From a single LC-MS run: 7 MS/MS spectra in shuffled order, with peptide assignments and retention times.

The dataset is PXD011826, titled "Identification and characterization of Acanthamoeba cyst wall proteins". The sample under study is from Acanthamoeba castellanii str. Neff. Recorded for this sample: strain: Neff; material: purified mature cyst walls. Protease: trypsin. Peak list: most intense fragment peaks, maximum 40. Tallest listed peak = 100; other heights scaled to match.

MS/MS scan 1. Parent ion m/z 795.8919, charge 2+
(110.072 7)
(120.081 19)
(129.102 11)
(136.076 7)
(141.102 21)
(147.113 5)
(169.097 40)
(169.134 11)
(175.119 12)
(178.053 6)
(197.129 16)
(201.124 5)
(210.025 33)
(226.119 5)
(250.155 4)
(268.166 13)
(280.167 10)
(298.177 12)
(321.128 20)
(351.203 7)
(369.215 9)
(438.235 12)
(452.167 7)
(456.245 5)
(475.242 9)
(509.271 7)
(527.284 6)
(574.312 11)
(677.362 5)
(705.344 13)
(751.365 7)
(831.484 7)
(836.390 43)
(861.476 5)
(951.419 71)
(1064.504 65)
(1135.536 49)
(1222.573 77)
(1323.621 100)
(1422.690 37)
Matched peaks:
y11	1323.621
y10	1222.573
y7	951.419
y8	1064.504
y9	1135.536
y6	836.390
b2	169.097
y12	1422.690
a2	141.102
PV internal	197.129
y5	705.344
b3	268.166
b5-H2O	438.235
y1	175.119
PVT internal	298.177
PV-CO internal	169.134
y4	574.312
PVT-H2O internal	280.167
y3	475.242
b4	369.215
b6-H2O	509.271
b4-H2O	351.203
y13-H2O^2	751.365
b6	527.284
b5	456.245
VT internal	201.124
b3-H2O	250.155
Sequence: APVTSAIDMMVNWR (99%)
RT: 36.2 min

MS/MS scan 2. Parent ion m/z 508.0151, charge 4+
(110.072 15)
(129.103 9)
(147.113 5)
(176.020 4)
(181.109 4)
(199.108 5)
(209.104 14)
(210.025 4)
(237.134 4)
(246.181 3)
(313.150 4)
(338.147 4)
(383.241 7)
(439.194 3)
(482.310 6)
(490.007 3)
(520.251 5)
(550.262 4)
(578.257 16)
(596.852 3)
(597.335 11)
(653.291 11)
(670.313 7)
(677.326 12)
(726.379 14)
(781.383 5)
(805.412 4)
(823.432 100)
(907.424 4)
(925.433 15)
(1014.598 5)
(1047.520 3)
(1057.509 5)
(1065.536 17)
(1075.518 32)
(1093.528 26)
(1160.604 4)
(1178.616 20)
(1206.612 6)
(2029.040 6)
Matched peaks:
y7	823.432
b11-H2O	1075.518
b11	1093.528
a12	1178.616
a11	1065.536
PEDVH internal	578.257
b9	925.433
imm H	110.072
b2	209.104
y6	726.379
PEDVHV internal	677.326
b6	653.291
y5	597.335
y1-H2O	129.103
y3	383.241
b12	1206.612
precursor	2029.040
y4	482.310
b7	781.383
b5-H2O	520.251
y1	147.113
VH internal	237.134
a2	181.109
SGPA internal	313.150
b9-H2O	907.424
b3	338.147
b4	439.194
y2	246.181
Sequence: HAETVDKSGPAIPEDVHVK (99%)
RT: 18.4 min

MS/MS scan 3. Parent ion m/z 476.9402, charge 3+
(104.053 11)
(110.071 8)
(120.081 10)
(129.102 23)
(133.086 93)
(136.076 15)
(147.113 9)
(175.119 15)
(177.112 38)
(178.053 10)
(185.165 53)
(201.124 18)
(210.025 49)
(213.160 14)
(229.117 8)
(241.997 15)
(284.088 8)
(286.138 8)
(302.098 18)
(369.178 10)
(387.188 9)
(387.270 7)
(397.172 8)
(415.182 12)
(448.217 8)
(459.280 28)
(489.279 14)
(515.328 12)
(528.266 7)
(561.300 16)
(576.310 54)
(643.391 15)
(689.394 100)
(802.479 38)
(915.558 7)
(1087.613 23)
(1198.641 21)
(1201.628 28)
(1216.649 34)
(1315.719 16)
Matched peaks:
y6	689.394
y5	576.310
y7	802.479
y10	1087.613
y1-H2O	129.102
y12	1315.719
y4	489.279
LSGE internal	387.188
y1	147.113
IDG internal	286.138
y8	915.558
Sequence: IIDGDLILSGERK (99%)
RT: 23.7 min

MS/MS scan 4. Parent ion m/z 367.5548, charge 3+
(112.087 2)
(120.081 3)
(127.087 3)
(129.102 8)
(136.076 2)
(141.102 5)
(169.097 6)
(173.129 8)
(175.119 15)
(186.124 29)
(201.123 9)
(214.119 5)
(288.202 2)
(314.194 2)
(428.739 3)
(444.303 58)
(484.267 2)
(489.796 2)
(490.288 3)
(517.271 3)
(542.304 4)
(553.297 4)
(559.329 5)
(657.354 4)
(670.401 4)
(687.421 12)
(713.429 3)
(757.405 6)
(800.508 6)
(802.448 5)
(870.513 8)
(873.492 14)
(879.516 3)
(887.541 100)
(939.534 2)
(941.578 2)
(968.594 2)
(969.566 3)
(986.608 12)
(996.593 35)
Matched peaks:
y7	887.541
y3	444.303
a2	186.124
y1	175.119
y8	986.608
y5	687.421
SI internal	201.123
SI-CO internal	173.129
y7-NH3	870.513
y6	800.508
y4	559.329
b2	214.119
b6	657.354
y4-NH3	542.304
y5-NH3	670.401
imm R-NH3	112.087
y2-NH3	314.194
y8-H2O	968.594
Sequence: NVSIKDIRR (99%)
RT: 16.3 min

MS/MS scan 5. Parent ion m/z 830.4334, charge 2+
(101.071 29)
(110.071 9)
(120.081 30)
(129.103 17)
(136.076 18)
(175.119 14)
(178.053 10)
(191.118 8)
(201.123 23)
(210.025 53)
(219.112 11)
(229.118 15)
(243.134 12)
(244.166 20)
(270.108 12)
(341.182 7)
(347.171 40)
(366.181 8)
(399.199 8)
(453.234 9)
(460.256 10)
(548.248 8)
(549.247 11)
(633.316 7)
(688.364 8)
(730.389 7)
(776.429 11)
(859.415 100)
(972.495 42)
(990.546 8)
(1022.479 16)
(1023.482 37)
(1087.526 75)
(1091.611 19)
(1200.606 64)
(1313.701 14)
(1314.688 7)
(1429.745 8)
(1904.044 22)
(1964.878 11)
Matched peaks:
y7	859.415
y9	1087.526
y10	1200.606
y8	972.495
b3	347.171
imm F	120.081
imm Q	101.071
LD-CO internal	201.123
LD internal	229.118
y11	1313.701
y1	175.119
EL internal	243.134
b2	219.112
b4	460.256
a2	191.118
b6	688.364
y5	633.316
Sequence: FAQLLDLPESELER (99%)
RT: 34.0 min

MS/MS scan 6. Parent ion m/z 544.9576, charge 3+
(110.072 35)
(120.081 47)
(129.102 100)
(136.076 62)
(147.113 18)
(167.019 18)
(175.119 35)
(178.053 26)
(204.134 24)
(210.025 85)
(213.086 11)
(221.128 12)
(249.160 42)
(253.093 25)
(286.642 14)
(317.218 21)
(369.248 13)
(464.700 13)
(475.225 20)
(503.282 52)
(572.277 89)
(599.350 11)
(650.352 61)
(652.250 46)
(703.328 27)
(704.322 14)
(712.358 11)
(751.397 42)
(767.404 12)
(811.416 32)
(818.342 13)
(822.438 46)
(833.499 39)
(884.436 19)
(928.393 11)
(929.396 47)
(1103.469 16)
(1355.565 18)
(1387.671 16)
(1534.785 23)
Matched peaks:
y1-H2O	129.102
y6	650.352
y5	503.282
imm F	120.081
y8	822.438
y7	751.397
y2	204.134
y3	317.218
y1	147.113
y14^2	767.404
b5	599.350
Sequence: VKKENPDATFGELGK (99%)
Likely interfering peptide: YIHDHFDMPANDR/3 at m/z 544.24, with y1 175.119, y4 475.225, y5 572.277, y7 818.342, b7 928.393
RT: 19.1 min

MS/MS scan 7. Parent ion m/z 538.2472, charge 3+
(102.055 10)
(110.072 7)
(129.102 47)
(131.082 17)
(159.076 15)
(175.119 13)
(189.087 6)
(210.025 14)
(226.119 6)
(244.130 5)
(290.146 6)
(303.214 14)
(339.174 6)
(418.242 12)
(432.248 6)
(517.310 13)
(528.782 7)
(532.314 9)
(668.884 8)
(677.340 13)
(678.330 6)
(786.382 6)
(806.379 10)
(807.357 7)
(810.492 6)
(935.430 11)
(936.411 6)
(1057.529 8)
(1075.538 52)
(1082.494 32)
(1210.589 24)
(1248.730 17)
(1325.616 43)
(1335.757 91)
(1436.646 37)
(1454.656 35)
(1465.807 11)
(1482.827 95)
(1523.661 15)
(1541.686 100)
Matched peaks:
y12	1541.686
y1-H2O	129.102
y10	1325.616
y11-H2O	1436.646
y11	1454.656
y8	1082.494
y9	1210.589
a2	131.082
b2	159.076
y2	303.214
y5	677.340
y4	517.310
y3	418.242
y7	935.430
y6	806.379
imm E	102.055
b7	807.357
y5^2	339.174
DK internal	244.130
Sequence: ASEDKFEEC(+57.02)VDRK (99%)
RT: 16.0 min